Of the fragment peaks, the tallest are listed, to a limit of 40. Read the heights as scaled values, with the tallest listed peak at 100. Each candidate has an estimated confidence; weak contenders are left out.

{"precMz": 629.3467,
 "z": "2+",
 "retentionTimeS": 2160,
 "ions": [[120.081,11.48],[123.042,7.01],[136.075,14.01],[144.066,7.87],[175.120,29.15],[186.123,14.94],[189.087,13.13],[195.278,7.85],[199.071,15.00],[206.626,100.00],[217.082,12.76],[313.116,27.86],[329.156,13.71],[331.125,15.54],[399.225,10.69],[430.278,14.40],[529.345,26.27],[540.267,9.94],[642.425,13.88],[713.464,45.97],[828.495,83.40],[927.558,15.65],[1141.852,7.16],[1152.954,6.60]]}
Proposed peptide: DTNVDALVIAAR (99%)
Mods: none
Molecular formula: C53H92N16O19
Calculated monoisotopic mass: 1256.6725 Da
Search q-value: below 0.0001
Protein match: Dipeptide-binding protein (PF1408, Q8U121)
Precursor neutral mass: 1256.679 Da
Stretches of unproven order: D1-T2, I9-A11
Assigned peaks: 175.12 = y1; 430.28 = y4; 529.35 = y5; 642.43 = y6; 713.46 = y7; 828.50 = y8; 927.56 = y9; 217.08 = b2; 331.13 = b3; 199.07 = b2-H2O; 313.12 = b3-H2O; 189.09 = a2; 399.23 = VDAL internal

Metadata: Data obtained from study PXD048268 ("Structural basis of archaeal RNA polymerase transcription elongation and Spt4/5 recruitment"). The origin of the sample is Pyrococcus furiosus. Structure-function study of archaeal RNA polymerase and Spt4/5 in Pyrococcus furiosus. Affinity purification-mass spectrometry compared His-tagged RNA polymerase (rpoD-tagged strain) pulldowns with a His-tag-only control strain to identify interacting proteins, four replicates each. Recorded for this sample: material: His-tag affinity eluate from cell lysate; genotype: His-tagged rpoD (RNA polymerase subunit D); treatment: pulldown bait: His-tagged RNA polymerase; time: 12 hours growth; medium: half-strength SME with yeast extract, peptone, pyruvate; setting: 95 °C, anaerobic. The protease here was trypsin. Instrument | Q Exactive HF.